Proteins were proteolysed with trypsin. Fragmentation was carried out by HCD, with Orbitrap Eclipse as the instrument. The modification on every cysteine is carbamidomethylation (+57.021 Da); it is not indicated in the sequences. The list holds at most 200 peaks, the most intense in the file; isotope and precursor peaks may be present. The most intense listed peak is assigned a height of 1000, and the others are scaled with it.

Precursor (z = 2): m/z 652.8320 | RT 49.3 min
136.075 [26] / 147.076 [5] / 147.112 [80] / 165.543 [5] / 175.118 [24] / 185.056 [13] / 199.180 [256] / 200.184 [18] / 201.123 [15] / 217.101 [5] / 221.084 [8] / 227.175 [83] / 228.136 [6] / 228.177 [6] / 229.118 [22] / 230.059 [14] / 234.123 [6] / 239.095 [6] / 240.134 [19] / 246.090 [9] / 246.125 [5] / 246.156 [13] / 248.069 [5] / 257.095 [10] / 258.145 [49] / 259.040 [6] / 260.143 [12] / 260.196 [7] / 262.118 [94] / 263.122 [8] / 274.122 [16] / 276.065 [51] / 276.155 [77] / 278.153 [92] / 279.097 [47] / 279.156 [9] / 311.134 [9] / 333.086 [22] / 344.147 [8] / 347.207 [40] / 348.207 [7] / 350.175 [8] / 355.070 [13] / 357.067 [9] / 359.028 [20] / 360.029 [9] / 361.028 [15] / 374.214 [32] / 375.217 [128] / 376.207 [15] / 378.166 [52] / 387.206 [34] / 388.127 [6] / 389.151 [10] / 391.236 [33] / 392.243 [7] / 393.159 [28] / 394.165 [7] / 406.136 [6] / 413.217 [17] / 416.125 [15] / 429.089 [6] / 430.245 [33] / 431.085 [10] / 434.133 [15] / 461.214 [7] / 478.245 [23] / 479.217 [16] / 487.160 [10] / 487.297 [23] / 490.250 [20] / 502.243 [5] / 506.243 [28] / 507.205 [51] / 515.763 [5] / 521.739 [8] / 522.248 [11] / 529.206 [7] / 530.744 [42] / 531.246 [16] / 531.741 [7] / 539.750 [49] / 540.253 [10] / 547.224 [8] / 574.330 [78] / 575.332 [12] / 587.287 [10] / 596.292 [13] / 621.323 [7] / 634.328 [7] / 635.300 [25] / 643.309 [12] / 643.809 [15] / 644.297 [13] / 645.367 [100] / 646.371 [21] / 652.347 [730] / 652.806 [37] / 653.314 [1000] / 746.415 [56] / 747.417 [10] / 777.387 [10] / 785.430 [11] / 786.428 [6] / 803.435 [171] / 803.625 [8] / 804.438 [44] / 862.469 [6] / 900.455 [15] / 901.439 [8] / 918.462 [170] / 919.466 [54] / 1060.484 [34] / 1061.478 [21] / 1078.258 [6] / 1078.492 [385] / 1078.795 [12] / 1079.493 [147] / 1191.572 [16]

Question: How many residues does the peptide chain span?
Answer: Its length is 12 residues.

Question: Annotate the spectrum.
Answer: {"175.118": "y1", "199.180": "a2", "200.184": "a2 isotope", "201.123": "internal-SI", "227.175": "b2", "228.177": "b2 isotope", "246.125": "internal-IC-CO", "246.156": "y2", "248.069": "internal-CD-CO", "274.122": "internal-IC", "276.065": "internal-CD", "333.086": "internal-CDG", "374.214": "y3", "387.206": "b3", "389.151": "internal-ICD", "434.133": "internal-CDGT", "487.297": "y4", "530.744": "y10-H2O++", "531.246": "y10-H2O++ isotope", "539.750": "y10++", "540.253": "y10++ isotope", "574.330": "y5", "575.332": "y5 isotope", "587.287": "y11-H2O++", "596.292": "y11++", "645.367": "y6", "646.371": "y6 isotope", "746.415": "y7", "747.417": "y7 isotope", "785.430": "y8-H2O", "786.428": "y8-H2O isotope", "803.435": "y8", "804.438": "y8 isotope", "900.455": "y9-H2O", "901.439": "y9-NH3", "918.462": "y9", "919.466": "y9 isotope", "1060.484": "y10-H2O", "1078.492": "y10", "1079.493": "y10 isotope", "1191.572": "y11"}

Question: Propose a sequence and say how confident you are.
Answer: IICDGTASIQAR
ID confidence: almost certain

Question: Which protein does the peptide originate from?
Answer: Interferon-related developmental regulator 1 (Ifrd1, A0A8C2MY80), residues 174 to 185.

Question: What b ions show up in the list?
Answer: b2 and b3.